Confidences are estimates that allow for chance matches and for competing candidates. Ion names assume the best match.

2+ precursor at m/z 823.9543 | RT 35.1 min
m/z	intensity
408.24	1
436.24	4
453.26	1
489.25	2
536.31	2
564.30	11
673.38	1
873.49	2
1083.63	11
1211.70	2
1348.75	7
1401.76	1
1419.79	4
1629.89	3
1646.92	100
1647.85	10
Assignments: 1646.92 p | 1083.63 y11 | 564.30 b5 | 1348.75 y13 | 1419.79 y14 | 436.24 b4 | 873.49 y9 | 489.25 y5 | 408.24 a4 | 673.38 y7
ID: [+57.0215]-AVAHQPISIAIEAGGR
Confidence in the match: 35%
Lower-ranked matches: none

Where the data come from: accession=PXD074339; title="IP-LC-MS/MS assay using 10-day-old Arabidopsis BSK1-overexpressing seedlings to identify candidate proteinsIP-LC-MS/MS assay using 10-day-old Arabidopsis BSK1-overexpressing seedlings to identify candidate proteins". organism=Arabidopsis thaliana. Conditions of this sample: material: seedlings; time: 10 days; extract: anti-GFP immunoprecipitation. Digestion: trypsin. Run on timsTOF Pro, fragmented with CID.